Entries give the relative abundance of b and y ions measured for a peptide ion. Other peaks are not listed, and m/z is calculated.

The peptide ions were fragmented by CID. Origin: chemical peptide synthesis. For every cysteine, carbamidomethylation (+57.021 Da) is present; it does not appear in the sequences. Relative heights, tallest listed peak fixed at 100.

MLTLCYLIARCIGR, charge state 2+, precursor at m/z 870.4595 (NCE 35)
245.132	2	b2
345.224	15	y3
346.180	54	b3
423.242	4	y7(2+)
459.264	13	b4
479.784	11	y8(2+)
505.255	100	y4
561.316	30	y9(2+)
618.336	11	b10(2+)
619.294	22	b5
641.331	28	y10(2+)
661.356	20	y5
698.351	57	b11(2+)
732.393	30	y6
748.397	70	y12(2+)
754.893	11	b12(2+)
782.358	22	b6
783.404	17	b13(2+)
804.939	20	y13(2+)
845.477	26	y7
895.442	24	b7
958.561	22	y8
1008.526	11	b8
1079.563	17	b9
1121.625	17	y9
1235.664	57	b10
1281.656	17	y10
1395.695	24	b11
1495.787	2	y12
1508.779	22	b12
1565.800	72	b13

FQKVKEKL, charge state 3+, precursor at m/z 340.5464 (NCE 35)
132.102	8	y1
252.152	3	b4(2+)
259.171	17	y4(2+)
260.197	11	y2
276.134	25	b2
308.705	14	y5(2+)
316.200	8	b5(2+)
372.753	97	y6(2+)
380.721	6	b6(2+)
389.239	14	y3
404.229	8	b3
436.782	86	y7(2+)
444.769	100	b7(2+)
503.298	8	b4
517.334	8	y4
616.403	6	y5
631.393	8	b5

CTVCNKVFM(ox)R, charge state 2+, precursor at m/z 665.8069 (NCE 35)
262.086	27	b2
322.154	12	y2
361.154	22	b3
382.165	2	b6(2+)
405.718	12	y6(2+)
431.699	5	b7(2+)
469.223	90	y3
485.733	27	y7(2+)
505.233	10	b8(2+)
521.185	15	b4
535.268	88	y8(2+)
568.291	80	y4
585.792	32	y9(2+)
635.228	32	b5
696.386	35	y5
763.323	20	b6
810.429	60	y6
862.391	62	b7
970.460	100	y7
1009.459	20	b8
1069.528	48	y8
1156.495	18	b9

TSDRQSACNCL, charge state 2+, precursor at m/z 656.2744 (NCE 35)
292.133	16	y2
406.175	18	y3
460.215	5	b4
510.712	8	b9(2+)
562.235	5	y9(2+)
566.206	42	y4
588.274	20	b5
590.727	100	b10(2+)
605.751	3	y10(2+)
637.243	18	y5
675.306	22	b6
724.275	12	y6
746.343	62	b7
852.334	5	y7
906.373	38	b8
1008.435	4	y8
1020.416	26	b9
1123.462	3	y9

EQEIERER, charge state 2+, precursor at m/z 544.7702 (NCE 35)
175.119	22	y1
258.108	4	b2
304.162	14	y2
351.698	35	y5(2+)
387.151	5	b3
393.193	3	b6(2+)
416.220	23	y6(2+)
457.714	10	b7(2+)
460.263	39	y3
480.249	100	y7(2+)
500.235	22	b4
589.305	4	y4
629.278	6	b5
702.389	9	y5
785.379	7	b6
831.432	7	y6
914.421	36	b7
959.490	4	y7

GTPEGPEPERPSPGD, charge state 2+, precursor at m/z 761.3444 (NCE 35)
288.119	3	y3
442.193	1	b5
472.204	3	y5
569.262	2	y11(2+)
628.305	6	y6
668.289	2	b7
682.310	100	y13(2+)
694.826	2	b14(2+)
854.400	13	y8
894.384	1	b9
1050.485	4	b10
1080.496	8	y10
1137.517	8	y11
1234.570	3	b12

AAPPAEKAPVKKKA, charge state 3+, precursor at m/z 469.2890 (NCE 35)
583.866	27	y11(2+)
632.393	100	y12(2+)

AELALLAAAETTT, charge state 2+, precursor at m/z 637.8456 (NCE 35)
201.087	3	b2
221.113	3	y2
314.171	8	b3
322.161	5	y3
385.208	12	b4
451.203	18	y4
498.292	25	b5
522.241	87	y5
593.278	100	y6
611.376	90	b6
664.315	58	y7
682.413	82	b7
753.451	80	b8
777.399	38	y8
824.488	26	b9
890.483	18	y9
953.530	18	b10
961.520	4	y10
1054.578	5	b11
1155.626	8	b12